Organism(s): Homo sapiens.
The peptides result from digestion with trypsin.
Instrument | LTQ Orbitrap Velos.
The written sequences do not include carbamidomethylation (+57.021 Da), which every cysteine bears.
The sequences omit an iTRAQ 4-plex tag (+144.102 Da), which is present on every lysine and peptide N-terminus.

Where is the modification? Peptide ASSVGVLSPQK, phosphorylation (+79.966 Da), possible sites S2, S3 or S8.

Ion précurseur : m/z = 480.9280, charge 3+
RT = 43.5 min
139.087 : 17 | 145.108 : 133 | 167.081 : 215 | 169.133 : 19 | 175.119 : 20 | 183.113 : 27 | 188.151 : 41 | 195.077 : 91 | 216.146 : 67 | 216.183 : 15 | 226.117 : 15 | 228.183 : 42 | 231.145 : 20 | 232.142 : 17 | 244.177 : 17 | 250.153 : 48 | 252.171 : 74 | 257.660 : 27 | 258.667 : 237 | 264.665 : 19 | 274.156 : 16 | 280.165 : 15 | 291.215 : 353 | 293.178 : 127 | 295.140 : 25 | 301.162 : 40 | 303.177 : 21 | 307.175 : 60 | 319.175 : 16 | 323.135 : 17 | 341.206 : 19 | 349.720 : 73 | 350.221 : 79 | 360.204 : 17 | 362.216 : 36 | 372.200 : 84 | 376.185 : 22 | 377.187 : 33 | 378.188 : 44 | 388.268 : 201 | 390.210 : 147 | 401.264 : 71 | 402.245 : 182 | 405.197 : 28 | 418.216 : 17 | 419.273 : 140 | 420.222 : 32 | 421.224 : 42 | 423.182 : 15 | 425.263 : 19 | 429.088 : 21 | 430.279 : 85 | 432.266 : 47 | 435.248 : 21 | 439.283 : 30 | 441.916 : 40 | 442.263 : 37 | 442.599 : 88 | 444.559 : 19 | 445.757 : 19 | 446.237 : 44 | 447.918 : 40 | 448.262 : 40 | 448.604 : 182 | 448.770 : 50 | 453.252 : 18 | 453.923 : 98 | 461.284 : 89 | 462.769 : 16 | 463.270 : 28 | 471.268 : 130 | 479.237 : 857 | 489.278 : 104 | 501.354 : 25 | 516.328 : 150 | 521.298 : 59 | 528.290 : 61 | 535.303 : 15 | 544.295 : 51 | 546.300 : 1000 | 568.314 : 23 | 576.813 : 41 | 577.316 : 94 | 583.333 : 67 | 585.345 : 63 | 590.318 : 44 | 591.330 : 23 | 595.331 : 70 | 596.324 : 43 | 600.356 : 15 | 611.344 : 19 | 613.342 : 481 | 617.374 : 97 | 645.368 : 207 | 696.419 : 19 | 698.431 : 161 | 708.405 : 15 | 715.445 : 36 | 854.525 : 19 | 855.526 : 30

The signal assigned to b3+ at 390.210, b5+ at 546.300 and b6+ at 645.368 is compatible with S8 and not with S3. Judged by b3+ at 390.210, b5+ at 546.300 and b6+ at 645.368, the fit is to S8 and not to S2. Assigned site S8: ASSVGVLS[Phospho]PQK.

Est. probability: 99%
Assigned peaks: intact tag at 145.108, a1+ at 188.151, b1+ at 216.146, int. PQ at 226.117, y3-NH3++ at 250.153, y3++ at 258.667, y1+ at 291.215, y4-H3PO4++ at 293.178, b2+ at 303.177, y5-H3PO4++ at 349.720, a3+ at 362.216, b3-H2O+ at 372.200, b3+ at 390.210, y2-H2O+ at 401.264, y2-NH3+ at 402.245, y2+ at 419.273, a4+ at 461.284, b4-H2O+ at 471.268, b4+ at 489.278, y3+ at 516.328, b5-H2O+ at 528.290, b5+ at 546.300, y4-H3PO4+ at 585.345, a6+ at 617.374, b6+ at 645.368, y5-H3PO4+ at 698.431, y7-H3PO4+ at 854.525